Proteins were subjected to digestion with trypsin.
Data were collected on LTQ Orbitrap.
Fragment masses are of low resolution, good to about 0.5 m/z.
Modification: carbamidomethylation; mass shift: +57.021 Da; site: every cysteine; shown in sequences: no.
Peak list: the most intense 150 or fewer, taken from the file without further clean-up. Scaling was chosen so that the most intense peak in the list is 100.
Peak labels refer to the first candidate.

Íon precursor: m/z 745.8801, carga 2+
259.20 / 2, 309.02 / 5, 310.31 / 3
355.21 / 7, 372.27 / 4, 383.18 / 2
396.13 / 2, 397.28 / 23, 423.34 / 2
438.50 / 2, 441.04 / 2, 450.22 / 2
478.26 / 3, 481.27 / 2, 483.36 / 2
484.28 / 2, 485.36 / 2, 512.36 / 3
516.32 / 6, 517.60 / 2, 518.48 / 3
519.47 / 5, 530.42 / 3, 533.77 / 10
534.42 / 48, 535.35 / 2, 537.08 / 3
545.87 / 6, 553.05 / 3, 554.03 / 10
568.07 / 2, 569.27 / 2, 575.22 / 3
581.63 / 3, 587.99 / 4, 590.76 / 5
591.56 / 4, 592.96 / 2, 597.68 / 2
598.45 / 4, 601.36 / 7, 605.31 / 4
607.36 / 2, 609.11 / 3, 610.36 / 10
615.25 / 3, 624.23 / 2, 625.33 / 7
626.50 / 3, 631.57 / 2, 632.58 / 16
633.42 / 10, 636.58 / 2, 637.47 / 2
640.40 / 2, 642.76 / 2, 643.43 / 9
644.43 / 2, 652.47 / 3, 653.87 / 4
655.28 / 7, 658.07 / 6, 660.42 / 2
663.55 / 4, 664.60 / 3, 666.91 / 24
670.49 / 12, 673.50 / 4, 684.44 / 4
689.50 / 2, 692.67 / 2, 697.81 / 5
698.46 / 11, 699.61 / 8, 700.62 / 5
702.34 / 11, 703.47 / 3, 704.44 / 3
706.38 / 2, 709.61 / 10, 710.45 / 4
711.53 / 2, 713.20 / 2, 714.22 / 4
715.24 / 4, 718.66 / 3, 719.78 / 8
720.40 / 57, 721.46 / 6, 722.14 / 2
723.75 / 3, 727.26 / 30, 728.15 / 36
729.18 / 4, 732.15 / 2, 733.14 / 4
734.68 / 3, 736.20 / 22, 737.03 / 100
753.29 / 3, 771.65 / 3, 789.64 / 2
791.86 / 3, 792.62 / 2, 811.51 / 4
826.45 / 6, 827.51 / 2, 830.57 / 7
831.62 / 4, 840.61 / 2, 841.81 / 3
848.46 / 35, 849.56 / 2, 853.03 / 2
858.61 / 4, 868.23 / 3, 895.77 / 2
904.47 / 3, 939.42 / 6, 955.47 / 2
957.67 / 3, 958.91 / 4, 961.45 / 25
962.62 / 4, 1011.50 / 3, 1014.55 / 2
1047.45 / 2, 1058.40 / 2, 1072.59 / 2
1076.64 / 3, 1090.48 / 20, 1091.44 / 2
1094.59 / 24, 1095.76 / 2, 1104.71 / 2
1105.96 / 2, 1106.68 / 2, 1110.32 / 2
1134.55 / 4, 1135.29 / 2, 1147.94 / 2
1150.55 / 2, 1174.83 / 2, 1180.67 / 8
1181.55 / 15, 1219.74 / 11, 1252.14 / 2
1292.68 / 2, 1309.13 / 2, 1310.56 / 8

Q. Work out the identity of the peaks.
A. 310.31: y2+ +ER(+6) | 397.28: y3+ +S | 534.42: y4+ +H | 720.40: y6+ +SV | 848.46: y7+ +Q | 961.45: y8+ +L | 1090.48: y9+ +E | 1219.74: y10+ +E | 610.36: y10++ | 666.91: y11++ +L | 530.42: b5+ | 643.43: b6+ +L | 858.61: b8+ +QS | 957.67: b9+ +V | 1094.59: b10+ +H | 1181.55: b11+ +S | 1310.56: b12+ +E | 516.32: y4-H2O+ | 702.34: y6-H2O+ | 1072.59: y9-H2O+ | 383.18: b4-H2O+ | 512.36: b5-H2O+ | 625.33: b6-H2O+ | 1076.64: b10-H2O+ | 1292.68: b12-H2O+ | 737.03: prec-H2O++ | 535.35: y4+ M+1 | 626.50: b6-H2O+ M+1 | 644.43: b6+ M+1 | 721.46: y6+ M+1 | 849.56: y7+ M+1 | 962.62: y8+ M+1 | 1091.44: y9+ M+1 | 1095.76: b10+ M+1

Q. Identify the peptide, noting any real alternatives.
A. ASLEELQSVHSER(+6)
Estimated confidence: 99%

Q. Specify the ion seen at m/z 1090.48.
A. m/z 1090.48 is identified as y9+, representing the last 9 residues (ELQSVHSER), charge 1+.

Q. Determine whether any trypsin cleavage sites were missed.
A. There are none.